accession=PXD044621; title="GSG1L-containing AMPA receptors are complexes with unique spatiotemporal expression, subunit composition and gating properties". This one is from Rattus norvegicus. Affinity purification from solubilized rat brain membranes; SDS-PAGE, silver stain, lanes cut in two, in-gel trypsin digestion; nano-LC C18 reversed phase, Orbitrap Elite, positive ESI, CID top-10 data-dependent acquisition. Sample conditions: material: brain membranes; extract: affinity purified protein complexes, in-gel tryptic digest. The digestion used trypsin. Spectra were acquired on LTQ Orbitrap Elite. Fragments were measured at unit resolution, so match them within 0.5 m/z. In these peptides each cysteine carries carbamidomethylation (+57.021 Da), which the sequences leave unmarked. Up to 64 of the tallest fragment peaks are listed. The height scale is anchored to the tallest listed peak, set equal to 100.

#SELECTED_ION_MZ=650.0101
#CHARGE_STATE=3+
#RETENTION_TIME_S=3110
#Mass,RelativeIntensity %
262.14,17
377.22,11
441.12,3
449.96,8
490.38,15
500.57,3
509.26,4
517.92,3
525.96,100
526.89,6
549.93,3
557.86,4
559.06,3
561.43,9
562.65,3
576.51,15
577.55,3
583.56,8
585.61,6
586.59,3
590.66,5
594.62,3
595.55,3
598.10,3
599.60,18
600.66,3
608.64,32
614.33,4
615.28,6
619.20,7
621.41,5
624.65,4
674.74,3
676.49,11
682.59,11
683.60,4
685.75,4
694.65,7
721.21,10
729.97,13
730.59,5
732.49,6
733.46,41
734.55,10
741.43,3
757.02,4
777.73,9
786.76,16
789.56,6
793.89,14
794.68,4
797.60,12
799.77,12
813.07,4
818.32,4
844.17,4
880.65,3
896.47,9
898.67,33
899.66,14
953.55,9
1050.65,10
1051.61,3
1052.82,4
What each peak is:
m/z 525.96: y10^2
m/z 733.46: y7
m/z 898.67: b8
m/z 608.64: b11^2
m/z 599.60: b11-18^2
m/z 262.14: y2
m/z 786.76: b15^2
m/z 490.38: y4
m/z 576.51: y11^2
m/z 899.66: b8 M+1
m/z 729.97: b14^2
m/z 797.60: b7
m/z 377.22: y3
m/z 676.49: y6
m/z 682.59: b6
m/z 721.21: b14-18^2
m/z 1050.65: y10
m/z 734.55: y7 M+1
m/z 896.47: y8
m/z 777.73: b15-18^2
m/z 953.55: y9
m/z 561.43: y5
m/z 449.96: b8^2
m/z 583.56: b5
m/z 694.65: b13^2
m/z 844.17: b16^2
m/z 1052.82: b10
m/z 1051.61: y10 M+1
m/z 880.65: b8-18
Suggested sequence: LRLTVVDTPGYGDAIN[Deamidated]SR [99%]
Modified residues: deamidation on N16
Formula: C84H138N24O29
Precursor error: +1.2 ppm
Explained intensity: 74%
Measured neutral mass: 1947.008 Da
Stretches of unproven order: L1-V5, S17-R18